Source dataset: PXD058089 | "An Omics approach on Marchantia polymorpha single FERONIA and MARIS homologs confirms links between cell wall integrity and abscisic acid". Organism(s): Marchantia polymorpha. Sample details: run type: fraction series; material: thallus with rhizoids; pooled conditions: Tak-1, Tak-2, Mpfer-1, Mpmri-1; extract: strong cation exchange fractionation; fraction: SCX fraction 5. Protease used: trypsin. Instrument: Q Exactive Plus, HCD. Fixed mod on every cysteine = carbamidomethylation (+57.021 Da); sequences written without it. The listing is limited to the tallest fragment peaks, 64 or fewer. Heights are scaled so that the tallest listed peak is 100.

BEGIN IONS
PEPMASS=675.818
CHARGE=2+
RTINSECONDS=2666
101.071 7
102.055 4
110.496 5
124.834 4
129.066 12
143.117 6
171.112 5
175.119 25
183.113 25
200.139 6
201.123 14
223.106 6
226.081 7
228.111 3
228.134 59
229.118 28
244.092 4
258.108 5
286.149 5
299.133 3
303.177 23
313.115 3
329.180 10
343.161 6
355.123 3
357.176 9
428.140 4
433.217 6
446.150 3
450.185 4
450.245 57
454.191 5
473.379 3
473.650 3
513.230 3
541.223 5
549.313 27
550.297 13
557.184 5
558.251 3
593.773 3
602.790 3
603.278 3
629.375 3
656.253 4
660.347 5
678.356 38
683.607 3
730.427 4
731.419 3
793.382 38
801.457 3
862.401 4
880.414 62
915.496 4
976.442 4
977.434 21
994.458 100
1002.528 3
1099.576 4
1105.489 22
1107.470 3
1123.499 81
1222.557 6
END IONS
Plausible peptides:
  GAVENSDEVFQR	near certain
PTMs: none; Molecular formula: C56H87N17O22; Cleavages seen: 10 of 11; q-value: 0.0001; Measured neutral mass: 1349.621 Da; Residues whose order the peaks leave open: G1-A2
Fragment assignments: {"y1": 175.119, "y2": 303.177, "y3": 450.245, "y4": 549.313, "y5": 678.356, "y6": 793.382, "y7": 880.414, "y8": 994.458, "y9": 1123.499, "y10": 1222.557, "b2": 129.066, "b3": 228.134, "b4": 357.176, "b6": 558.251, "y2-NH3": 286.149, "y3-NH3": 433.217, "y5-H2O": 660.347, "y7-H2O": 862.401, "y8-H2O": 976.442, "y8-NH3": 977.434, "y9-H2O": 1105.489, "y10-NH3^2": 603.278, "b5-NH3": 454.191, "b6-NH3": 541.223, "b7-NH3": 656.253, "a2": 101.071, "a3": 200.139, "a4": 329.180, "AV-CO internal": 143.117, "AV internal": 171.112, "VE-CO internal": 201.123, "EN-H2O internal": 226.081, "VE internal": 229.118, "EN internal": 244.092, "VEN internal": 343.161, "ENSD internal": 446.150, "Imm-E": 102.055}